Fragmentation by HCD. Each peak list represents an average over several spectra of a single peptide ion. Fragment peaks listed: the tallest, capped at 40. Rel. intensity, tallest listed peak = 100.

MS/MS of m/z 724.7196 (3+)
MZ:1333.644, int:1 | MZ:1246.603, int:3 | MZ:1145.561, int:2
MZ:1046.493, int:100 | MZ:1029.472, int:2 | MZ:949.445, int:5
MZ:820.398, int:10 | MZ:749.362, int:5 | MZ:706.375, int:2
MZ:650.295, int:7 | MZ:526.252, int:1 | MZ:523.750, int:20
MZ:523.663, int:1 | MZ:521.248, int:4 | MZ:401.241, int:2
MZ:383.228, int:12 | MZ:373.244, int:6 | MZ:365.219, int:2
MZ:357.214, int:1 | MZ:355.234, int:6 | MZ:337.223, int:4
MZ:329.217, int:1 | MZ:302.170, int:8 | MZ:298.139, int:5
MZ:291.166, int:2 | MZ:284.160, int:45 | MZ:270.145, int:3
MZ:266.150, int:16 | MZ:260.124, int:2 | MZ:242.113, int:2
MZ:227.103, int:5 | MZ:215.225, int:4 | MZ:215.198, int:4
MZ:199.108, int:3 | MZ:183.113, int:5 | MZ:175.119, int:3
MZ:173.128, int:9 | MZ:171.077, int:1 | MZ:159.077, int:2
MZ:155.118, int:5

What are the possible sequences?
QELAKRISTVPEAVEMQSR
Probability: 99%

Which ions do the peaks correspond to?
y1 (175.12) | int. PE-CO (199.11) | int. PE (227.10) | int. IST-H2O (284.16) | int. PEA (298.14) | int. IST (302.17) | int. ISTV (401.24) | y4 (521.25) | y9++ (523.75) | int. PEAVE (526.25) | y5 (650.30) | y6 (749.36) | y7 (820.40) | y8 (949.45) | y9-NH3 (1029.47) | y9 (1046.49) | y10 (1145.56) | y11 (1246.60) | y12 (1333.64)

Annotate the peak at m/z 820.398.
The ion observed at m/z 820.398 is y7. It represents the last 7 residues (AVEMQSR), charge 1+.

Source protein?
2-oxoglutarate dehydrogenase E1 component (sucA, P0AFG3), residues 555 to 573.